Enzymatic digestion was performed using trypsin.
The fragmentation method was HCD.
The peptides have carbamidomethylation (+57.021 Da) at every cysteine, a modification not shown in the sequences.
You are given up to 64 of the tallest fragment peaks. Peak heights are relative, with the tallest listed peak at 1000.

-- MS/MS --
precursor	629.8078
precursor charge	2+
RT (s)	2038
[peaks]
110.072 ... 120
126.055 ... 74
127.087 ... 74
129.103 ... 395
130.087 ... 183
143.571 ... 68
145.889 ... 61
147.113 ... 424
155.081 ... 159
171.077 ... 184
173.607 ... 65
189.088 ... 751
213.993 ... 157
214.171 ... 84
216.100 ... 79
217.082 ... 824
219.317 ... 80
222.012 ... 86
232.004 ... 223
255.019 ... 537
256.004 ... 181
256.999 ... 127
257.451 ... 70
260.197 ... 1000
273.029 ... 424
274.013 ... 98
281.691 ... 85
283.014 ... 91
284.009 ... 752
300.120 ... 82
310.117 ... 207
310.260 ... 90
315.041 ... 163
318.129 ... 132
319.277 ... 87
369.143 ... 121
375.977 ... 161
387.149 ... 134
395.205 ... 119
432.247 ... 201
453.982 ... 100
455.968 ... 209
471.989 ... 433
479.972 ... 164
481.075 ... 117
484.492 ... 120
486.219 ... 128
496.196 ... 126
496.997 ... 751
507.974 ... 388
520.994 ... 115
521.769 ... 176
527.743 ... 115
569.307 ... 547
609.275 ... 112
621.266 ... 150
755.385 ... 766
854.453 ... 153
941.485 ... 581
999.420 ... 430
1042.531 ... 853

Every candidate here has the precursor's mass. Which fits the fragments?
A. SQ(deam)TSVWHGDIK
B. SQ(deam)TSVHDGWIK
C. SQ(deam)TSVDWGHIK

Answer: A
Count the b and y ions that match: 12 for A, 10 for B and 10 for C.

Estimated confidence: 99%
Assignments:
ion	m/z
y1	147.113
y2	260.197
y4	432.247
y5	569.307
y6	755.385
y7	854.453
y8	941.485
y9	1042.531
y9++	521.769
b2	217.082
b3	318.129
b9	999.420
y1-H2O	129.103
y1-NH3	130.087
b3-H2O	300.120
b4-H2O	387.149
b5-H2O	486.219
a2	189.088
internal HGD	310.117
internal WHGD	496.196
imm. H	110.072